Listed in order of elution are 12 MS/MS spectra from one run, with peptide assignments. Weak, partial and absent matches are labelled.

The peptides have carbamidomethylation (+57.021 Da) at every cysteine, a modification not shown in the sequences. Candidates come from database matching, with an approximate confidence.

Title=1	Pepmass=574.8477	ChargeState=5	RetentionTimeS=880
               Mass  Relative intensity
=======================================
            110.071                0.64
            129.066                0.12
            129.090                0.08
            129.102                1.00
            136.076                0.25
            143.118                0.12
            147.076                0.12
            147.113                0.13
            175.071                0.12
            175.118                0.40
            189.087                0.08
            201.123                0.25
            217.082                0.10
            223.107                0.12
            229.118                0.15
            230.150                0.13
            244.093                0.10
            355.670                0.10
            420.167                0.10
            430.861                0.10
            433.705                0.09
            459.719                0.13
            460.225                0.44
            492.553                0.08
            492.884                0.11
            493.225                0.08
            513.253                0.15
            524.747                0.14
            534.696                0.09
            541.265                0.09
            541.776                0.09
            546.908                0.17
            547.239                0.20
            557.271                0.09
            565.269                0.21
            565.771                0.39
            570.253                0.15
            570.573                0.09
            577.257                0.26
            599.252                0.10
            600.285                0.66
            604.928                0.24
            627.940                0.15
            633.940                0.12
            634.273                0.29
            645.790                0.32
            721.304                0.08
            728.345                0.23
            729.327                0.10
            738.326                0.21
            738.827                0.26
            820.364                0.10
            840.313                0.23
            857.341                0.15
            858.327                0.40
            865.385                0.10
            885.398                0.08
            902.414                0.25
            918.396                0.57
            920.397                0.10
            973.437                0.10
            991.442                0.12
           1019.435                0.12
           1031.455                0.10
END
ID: SEQ[Deamidated]HGSSSGLSSSYGQHGSGSHQSSGHGR [0.45]; alternatively SEQHGSSSGLSSSYGQ[Deamidated]HGSGSHQSSGHGR [0.30]
The peaks do not settle the modification site.
Peak assignments for the leading candidate:
* 110.07 = Imm-H
* 136.08 = Imm-Y
* 147.08 = internal SS-CO
* 175.07 = internal SS
* 175.12 = y1
* 189.09 = a2
* 201.12 = internal LS
* 217.08 = b2
* 355.67 = y7-H2O++
* 430.86 = y13+++
* 492.55 = y15+++
* 492.88 = y15+++ iso1
* 513.25 = y5
* 546.91 = y16+++
* 547.24 = y16+++ iso1
* 577.26 = y12++
* 600.29 = y6
* 604.93 = y18+++
* 633.94 = y19+++
* 645.79 = y13++
* 728.35 = y7
* 729.33 = y15-H2O++
* 738.33 = y15++
* 738.83 = y15++ iso1
* 840.31 = b9-H2O
* 858.33 = b9
* 991.44 = y10-H2O

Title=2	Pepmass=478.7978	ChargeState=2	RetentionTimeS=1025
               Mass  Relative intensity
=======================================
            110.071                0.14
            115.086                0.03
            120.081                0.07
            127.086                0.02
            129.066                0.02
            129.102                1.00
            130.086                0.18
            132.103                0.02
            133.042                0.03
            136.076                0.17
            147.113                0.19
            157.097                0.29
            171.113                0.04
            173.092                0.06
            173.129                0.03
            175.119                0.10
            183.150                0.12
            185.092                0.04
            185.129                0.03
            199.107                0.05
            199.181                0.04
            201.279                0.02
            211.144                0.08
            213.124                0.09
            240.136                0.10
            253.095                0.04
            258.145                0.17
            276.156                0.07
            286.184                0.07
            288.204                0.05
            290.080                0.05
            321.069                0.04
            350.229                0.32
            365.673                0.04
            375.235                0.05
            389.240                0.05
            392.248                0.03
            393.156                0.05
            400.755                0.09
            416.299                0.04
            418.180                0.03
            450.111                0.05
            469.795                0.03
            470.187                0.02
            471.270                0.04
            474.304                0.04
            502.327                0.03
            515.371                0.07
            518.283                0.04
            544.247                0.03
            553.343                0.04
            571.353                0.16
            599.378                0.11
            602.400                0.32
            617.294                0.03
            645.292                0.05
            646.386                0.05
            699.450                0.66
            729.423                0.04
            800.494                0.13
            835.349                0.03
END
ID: GVTPSVIRK [0.99]
Peak assignments:
* 129.10 = a2
* 130.09 = y1-NH3
* 147.11 = y1
* 157.10 = b2
* 171.11 = internal TP-CO
* 185.09 = internal PS
* 199.11 = internal TP
* 240.14 = b3-H2O
* 258.15 = b3
* 286.18 = y2-NH3
* 350.23 = y6++
* 400.76 = y7++
* 416.30 = y3
* 469.80 = prec-H2O++
* 515.37 = y4
* 553.34 = internal PSVIR
* 602.40 = y5
* 699.45 = y6
* 800.49 = y7

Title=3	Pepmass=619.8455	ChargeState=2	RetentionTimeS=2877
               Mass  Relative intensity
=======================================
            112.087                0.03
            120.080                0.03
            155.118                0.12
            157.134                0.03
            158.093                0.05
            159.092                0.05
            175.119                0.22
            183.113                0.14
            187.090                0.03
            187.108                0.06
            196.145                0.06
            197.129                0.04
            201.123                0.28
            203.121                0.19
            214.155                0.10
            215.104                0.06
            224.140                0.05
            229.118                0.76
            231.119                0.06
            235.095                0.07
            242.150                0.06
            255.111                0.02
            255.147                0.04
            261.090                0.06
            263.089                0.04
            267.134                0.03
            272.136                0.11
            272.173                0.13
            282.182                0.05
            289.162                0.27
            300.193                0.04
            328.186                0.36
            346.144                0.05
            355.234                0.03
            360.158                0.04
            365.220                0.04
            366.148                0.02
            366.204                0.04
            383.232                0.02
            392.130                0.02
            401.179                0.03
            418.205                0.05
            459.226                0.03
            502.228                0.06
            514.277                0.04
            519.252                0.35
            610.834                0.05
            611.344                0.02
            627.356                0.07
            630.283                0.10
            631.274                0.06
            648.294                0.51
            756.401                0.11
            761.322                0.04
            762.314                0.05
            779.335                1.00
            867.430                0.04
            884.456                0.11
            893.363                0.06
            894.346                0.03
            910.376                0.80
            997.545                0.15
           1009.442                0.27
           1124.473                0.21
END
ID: QLLQELNQPR [0.99]
Peak assignments:
* 112.09 = Imm-R-NH3
* 158.09 = y1-NH3
* 175.12 = y1
* 214.16 = a2
* 224.14 = b2-H2O
* 242.15 = b2
* 255.15 = y2-NH3
* 272.17 = y2
* 355.23 = b3
* 514.28 = y4
* 610.83 = prec-H2O++
* 611.34 = prec-NH3++
* 627.36 = y5
* 756.40 = y6
* 867.43 = y7-NH3
* 884.46 = y7
* 997.55 = y8

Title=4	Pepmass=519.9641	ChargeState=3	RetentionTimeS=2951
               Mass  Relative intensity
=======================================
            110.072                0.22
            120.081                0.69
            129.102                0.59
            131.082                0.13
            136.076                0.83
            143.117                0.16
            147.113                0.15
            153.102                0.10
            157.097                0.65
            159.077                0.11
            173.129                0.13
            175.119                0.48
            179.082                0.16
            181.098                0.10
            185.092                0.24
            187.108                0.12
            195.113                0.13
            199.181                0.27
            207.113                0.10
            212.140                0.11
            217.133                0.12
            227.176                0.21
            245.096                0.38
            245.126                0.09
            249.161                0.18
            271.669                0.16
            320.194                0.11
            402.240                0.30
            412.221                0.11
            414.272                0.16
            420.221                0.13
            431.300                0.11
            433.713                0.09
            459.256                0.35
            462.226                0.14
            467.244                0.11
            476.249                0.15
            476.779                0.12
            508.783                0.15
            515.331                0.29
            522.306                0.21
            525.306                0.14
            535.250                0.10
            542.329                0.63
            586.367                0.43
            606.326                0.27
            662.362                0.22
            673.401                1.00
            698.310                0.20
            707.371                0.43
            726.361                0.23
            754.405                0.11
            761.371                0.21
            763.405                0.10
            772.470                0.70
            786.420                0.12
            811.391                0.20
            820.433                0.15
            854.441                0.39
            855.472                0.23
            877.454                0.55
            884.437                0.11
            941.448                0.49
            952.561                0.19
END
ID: KTALQPM[Oxidation]VSALNIR [0.98]
Peak assignments:
* 175.12 = y1
* 212.14 = b2-H2O
* 271.67 = b5++
* 320.19 = b6++
* 414.27 = b4
* 476.78 = y9-CH4SO++
* 508.78 = y9++
* 515.33 = y4
* 525.31 = b5-NH3
* 542.33 = b5
* 586.37 = y5
* 673.40 = y6
* 772.47 = y7
* 786.42 = b7
* 952.56 = y9-CH4SO

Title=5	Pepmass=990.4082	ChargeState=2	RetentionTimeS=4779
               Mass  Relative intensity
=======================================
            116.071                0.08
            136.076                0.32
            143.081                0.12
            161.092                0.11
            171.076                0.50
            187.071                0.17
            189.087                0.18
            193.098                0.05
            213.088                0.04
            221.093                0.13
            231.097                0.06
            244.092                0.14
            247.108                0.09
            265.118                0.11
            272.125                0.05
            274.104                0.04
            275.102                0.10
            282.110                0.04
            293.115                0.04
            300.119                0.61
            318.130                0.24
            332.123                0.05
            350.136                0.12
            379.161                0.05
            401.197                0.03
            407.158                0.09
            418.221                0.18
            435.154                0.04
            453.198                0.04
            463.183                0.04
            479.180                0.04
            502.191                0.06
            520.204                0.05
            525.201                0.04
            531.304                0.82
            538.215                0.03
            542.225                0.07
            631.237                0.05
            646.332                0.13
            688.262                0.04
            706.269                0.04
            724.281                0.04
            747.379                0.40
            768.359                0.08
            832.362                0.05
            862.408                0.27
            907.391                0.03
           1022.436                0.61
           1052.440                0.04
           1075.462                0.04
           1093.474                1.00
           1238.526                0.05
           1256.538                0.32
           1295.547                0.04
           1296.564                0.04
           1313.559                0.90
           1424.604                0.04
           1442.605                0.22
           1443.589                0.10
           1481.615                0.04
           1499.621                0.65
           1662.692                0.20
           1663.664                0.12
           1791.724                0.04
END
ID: STEYGEGYACDTDLRGW [0.99]
Peak assignments:
* 136.08 = Imm-Y
* 161.09 = a2
* 171.08 = b2-H2O
* 187.07 = internal GE
* 189.09 = b2
* 193.10 = internal YG-CO
* 213.09 = internal TE-H2O
* 221.09 = internal YG
* 231.10 = internal TE
* 244.09 = internal GEG
* 265.12 = internal EY-CO
* 275.10 = internal EY-H2O
* 293.12 = internal EY
* 300.12 = b3-H2O
* 318.13 = b3
* 332.12 = internal EYG-H2O
* 350.14 = internal EYG
* 401.20 = y3-NH3
* 407.16 = internal YGEG
* 418.22 = y3
* 463.18 = b4-H2O
* 479.18 = internal EYGE
* 520.20 = b5-H2O
* 531.30 = y4
* 538.22 = b5
* 646.33 = y5
* 706.27 = b7-H2O
* 724.28 = b7
* 747.38 = y6
* 862.41 = y7
* 1022.44 = y8
* 1075.46 = y9-H2O
* 1093.47 = y9
* 1238.53 = y10-H2O
* 1256.54 = y10
* 1295.55 = y11-H2O
* 1313.56 = y11
* 1424.60 = y12-H2O
* 1442.61 = y12
* 1481.62 = y13-H2O
* 1499.62 = y13
* 1662.69 = y14
* 1791.72 = y15

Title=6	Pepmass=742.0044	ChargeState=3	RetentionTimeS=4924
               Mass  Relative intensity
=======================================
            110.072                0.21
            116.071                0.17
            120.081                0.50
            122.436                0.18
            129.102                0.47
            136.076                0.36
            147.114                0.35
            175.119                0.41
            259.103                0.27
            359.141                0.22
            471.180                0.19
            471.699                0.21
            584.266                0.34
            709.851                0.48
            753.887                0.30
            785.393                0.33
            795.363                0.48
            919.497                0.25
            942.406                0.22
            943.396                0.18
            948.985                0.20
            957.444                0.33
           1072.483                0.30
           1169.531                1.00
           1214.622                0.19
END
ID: IPGNSDPNM[Oxidation]IPDGDFNSYVR [0.80]; alternatively IP[Oxidation]GNSDPNMIPDGDFNSYVR [0.05]
The peaks do not settle the modification site.
Peak assignments for the leading candidate:
* 120.08 = Imm-F
* 136.08 = Imm-Y
* 175.12 = y1
* 259.10 = internal GNS
* 359.14 = internal PNM[Oxidation]
* 584.27 = b6
* 785.39 = y6
* 795.36 = b8
* 942.41 = b9
* 957.44 = y8
* 1072.48 = y9
* 1169.53 = y10

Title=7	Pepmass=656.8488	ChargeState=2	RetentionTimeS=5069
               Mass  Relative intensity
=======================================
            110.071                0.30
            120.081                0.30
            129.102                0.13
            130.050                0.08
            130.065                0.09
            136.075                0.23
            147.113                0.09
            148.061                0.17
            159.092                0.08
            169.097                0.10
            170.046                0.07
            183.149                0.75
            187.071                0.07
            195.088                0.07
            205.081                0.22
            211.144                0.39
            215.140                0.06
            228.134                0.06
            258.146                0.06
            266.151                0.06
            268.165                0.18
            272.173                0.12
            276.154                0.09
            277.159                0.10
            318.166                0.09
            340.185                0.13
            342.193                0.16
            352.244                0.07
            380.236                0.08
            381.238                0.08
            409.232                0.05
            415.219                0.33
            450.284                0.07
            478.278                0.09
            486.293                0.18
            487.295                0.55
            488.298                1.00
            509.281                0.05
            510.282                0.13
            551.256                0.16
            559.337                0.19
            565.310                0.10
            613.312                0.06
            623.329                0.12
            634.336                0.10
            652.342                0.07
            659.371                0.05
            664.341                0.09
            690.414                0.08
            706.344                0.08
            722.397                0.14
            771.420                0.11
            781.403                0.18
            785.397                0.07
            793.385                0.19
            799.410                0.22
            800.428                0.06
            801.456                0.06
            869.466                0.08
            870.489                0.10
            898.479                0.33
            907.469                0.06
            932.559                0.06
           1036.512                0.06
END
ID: INLHSSFVPLGE [0.99]
Peak assignments:
* 110.07 = Imm-H
* 120.08 = Imm-F
* 130.05 = y1-H2O
* 148.06 = y1
* 187.07 = y2-H2O
* 205.08 = y2
* 228.13 = b2
* 268.17 = internal PLG
* 318.17 = y3
* 415.22 = y4
* 450.28 = a4
* 478.28 = b4
* 565.31 = b5
* 634.34 = b6-H2O
* 652.34 = b6
* 771.42 = a7
* 781.40 = b7-H2O
* 799.41 = b7
* 870.49 = a8
* 898.48 = b8

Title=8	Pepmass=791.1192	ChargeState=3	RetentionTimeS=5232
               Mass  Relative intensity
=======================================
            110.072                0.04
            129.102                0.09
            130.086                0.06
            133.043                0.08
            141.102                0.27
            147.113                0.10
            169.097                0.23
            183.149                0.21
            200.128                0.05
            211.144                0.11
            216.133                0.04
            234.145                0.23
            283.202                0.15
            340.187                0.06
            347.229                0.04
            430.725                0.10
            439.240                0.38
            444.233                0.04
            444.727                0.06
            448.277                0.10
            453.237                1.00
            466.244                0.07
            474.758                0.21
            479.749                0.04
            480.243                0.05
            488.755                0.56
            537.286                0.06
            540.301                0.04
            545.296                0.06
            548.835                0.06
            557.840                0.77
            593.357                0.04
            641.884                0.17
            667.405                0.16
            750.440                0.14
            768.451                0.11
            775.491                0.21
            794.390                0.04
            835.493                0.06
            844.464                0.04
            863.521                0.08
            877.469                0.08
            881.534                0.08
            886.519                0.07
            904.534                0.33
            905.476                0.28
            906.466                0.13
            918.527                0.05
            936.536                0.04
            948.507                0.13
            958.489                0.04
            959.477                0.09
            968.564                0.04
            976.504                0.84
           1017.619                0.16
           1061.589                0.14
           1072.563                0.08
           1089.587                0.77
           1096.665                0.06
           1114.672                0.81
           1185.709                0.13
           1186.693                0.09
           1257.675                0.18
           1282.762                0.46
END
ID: [Carbamyl]-RMFRLSAALHLLLLFAAGAEK [0.35]
Peak assignments:
* 110.07 = Imm-H
* 129.10 = y1-H2O
* 130.09 = y1-NH3
* 147.11 = y1
* 444.23 = b7-H2O++
* 444.73 = b7-NH3++
* 453.24 = b7++
* 479.75 = b8-H2O++
* 480.24 = b8-NH3++
* 488.76 = b8++
* 545.30 = b9++
* 877.47 = a7
* 905.48 = b7
* 948.51 = a8
* 958.49 = b8-H2O
* 959.48 = b8-NH3
* 976.50 = b8
* 1061.59 = a9
* 1072.56 = b9-NH3
* 1089.59 = b9

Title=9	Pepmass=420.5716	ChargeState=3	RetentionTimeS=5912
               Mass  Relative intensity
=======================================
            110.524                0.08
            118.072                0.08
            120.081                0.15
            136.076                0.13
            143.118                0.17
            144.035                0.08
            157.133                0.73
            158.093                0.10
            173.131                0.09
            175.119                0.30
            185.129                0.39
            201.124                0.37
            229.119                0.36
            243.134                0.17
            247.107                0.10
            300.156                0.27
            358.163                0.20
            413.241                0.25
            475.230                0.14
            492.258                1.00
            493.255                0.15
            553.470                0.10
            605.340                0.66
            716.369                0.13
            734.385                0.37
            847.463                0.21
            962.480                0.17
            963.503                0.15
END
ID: LALDIEIAT[Dehydrated]YR [0.45]; alternatively LALDLEIAT[Dehydrated]YR [0.45]
The sequence fits with Ile and with Leu.
Peak assignments for the leading candidate:
* 136.08 = Imm-Y
* 157.13 = a2
* 158.09 = y1-NH3
* 175.12 = y1
* 185.13 = b2
* 201.12 = internal LD-CO
* 229.12 = internal LD
* 243.13 = internal IE
* 247.11 = internal T[Dehydrated]Y
* 300.16 = internal ALD
* 358.16 = internal DIE
* 413.24 = b4
* 475.23 = y4-NH3
* 492.26 = y4
* 605.34 = y5
* 716.37 = y6-H2O
* 734.39 = y6
* 847.46 = y7

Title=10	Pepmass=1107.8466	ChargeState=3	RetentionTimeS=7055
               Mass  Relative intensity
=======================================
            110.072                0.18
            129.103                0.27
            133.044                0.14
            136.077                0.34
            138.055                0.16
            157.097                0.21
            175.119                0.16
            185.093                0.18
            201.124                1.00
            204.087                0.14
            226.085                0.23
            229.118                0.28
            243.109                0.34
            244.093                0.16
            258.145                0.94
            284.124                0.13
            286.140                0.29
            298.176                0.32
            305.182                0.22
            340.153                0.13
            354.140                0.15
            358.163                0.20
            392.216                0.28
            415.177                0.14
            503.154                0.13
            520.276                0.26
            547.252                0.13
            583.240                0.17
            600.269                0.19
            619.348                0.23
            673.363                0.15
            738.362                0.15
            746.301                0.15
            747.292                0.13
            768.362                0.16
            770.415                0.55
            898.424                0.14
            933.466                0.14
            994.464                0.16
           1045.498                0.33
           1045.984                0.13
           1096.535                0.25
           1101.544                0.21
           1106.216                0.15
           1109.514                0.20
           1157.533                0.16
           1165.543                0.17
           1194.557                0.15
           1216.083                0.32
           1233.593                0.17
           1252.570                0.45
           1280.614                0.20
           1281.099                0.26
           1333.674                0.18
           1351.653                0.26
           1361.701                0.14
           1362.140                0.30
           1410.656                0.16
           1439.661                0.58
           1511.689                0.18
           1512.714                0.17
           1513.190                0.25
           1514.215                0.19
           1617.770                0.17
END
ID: SPIFGPEEVNSVEGNSVSITCYYPPTSVNR + a sodium ion in place of a proton (+21.982 Da) (site open) [0.40]
Peak assignments:
* 133.04 = Imm-C(cam)
* 136.08 = Imm-Y
* 157.10 = a2
* 175.12 = y1
* 185.09 = b2
* 284.12 = internal GPE
* 286.14 = internal PTS
* 298.18 = b3
* 358.16 = internal EEV
* 673.36 = y6
* 770.42 = y7
* 933.47 = y8
* 1096.54 = y9
* 1157.53 = b11
* 1362.14 = y24++
* 1410.66 = y25++
* 1512.71 = y27++
* 1617.77 = y29++

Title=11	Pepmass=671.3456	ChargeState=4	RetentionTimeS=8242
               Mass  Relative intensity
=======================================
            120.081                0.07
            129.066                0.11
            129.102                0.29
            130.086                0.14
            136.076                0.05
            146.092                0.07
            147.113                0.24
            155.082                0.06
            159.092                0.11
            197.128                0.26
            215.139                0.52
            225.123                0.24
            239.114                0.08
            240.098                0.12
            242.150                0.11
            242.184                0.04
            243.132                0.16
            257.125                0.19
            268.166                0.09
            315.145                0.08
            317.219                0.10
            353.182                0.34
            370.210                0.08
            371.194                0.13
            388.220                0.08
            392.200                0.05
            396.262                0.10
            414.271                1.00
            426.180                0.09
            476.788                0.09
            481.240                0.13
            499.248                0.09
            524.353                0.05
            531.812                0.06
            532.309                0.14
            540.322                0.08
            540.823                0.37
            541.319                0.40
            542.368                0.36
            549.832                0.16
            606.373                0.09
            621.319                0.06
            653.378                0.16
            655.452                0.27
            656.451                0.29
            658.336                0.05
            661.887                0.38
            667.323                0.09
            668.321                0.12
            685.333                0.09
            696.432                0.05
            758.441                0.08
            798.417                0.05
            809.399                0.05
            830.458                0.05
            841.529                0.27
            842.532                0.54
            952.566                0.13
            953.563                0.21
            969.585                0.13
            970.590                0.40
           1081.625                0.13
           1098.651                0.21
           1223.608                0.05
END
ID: MLFVEPILEVSSLPTTN[Deamidated]STTNSATK as its M+1 isotope [0.60]
Peak assignments:
* 120.08 = Imm-F
* 129.10 = y1-H2O
* 130.09 = y1-NH3
* 147.11 = y1
* 388.22 = y4-H2O
* 392.20 = b3
* 621.32 = y6
* 809.40 = y8

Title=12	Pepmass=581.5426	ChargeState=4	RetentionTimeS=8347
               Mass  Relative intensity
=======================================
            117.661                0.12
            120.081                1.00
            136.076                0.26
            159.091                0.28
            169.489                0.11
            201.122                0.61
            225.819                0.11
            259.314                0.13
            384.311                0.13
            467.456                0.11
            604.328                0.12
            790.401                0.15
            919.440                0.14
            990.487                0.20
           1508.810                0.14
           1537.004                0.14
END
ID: DIENLKDASSFLAEWQN[Deamidated]ITK [0.45]; alternatively DIENLKDASSFLAEWQ[Deamidated]NITK [0.15]
The peaks do not settle the modification site.
Peak assignments for the leading candidate:
* 120.08 = Imm-F
* 159.09 = Imm-W
* 201.12 = a2
* 604.33 = y5
* 790.40 = y6
* 919.44 = y7
* 990.49 = y8

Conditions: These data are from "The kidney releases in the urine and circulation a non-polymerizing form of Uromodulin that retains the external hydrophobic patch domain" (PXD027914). The sample derives from Homo sapiens. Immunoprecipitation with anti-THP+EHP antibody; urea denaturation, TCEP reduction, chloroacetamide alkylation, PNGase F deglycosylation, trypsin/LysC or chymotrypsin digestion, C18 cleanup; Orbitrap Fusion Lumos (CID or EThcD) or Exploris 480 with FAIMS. Experimental condition: material: urine; method: Orbitrap Exploris 480, FAIMS 3 compensation voltages, 180 min gradient. Digest: trypsin. Fragmentation method: HCD.